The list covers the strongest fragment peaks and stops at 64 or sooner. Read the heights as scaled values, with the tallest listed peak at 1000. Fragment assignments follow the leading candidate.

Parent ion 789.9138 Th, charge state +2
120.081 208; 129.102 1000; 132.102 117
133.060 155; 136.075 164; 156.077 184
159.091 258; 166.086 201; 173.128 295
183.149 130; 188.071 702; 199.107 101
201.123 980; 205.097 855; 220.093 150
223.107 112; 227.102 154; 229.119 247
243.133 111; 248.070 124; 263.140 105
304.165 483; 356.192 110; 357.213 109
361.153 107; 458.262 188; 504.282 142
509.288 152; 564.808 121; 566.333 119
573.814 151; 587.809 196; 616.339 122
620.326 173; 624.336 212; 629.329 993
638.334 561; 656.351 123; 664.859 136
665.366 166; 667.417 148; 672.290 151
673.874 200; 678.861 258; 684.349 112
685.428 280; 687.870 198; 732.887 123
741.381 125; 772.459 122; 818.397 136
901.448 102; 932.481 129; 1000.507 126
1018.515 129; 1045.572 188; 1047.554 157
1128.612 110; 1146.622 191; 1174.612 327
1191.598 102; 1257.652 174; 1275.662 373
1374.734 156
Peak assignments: 205.097 [y1 +W]; 304.165 [y2 +V]; 229.119 [b2 +DL]; 357.213 [b3 +K]; 458.262 [b4 +T]; 685.428 [b6 +KV]; 772.459 [b7 +S]; 932.481 [b8 +C[+57.0215]]; 1045.572 [b9 +L]; 1174.612 [b10 +E]; 587.809 [b10²⁺]; 1275.662 [b11 +T]; 638.334 [b11²⁺]; 1374.734 [b12 +V]; 687.870 [b12²⁺]; 629.329 [y5-H2O]; 667.417 [b6-H2O]; 1257.652 [b11-H2O]; 678.861 [b12-H2O²⁺]; 201.123 [a2]; 1146.622 [a10]; 243.133 [int. LE]; 248.070 [int. SC[+57.0215]]; 361.153 [int. SC[+57.0215]L]; 159.091 [imm W]
Plausible peptides:
1) DLKTKVSC[+57.0215]LETVW (99%)
PTMs: carbamidomethylation on C8 | Molecular formula: C70H115N17O22S | Monoisotopic mass: 1577.8123 Da | Share of listed intensity explained: 52% | Backbone bonds with an ion: 10 of 12 | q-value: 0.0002 | Taxon: Homo sapiens | Order not fixed by the main ion series: D1-L2, K5-V6

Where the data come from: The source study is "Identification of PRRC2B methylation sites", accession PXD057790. Source organism: Homo sapiens. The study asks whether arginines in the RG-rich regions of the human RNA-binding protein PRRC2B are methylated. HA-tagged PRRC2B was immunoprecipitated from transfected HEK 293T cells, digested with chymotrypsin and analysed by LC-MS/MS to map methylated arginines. Anti-HA immunoprecipitation from HEK 293T cells; S-trap digestion with chymotrypsin, reduction and alkylation, Oasis HLB cleanup; nanoAcquity nanoLC on Q Exactive Plus, DDA Top10; Proteome Discoverer search for arginine methylation. Experimental condition: strain: HEK 293T; extract: chymotrypsin digest. Proteolysis was carried out with chymotrypsin. Fragmentation by HCD.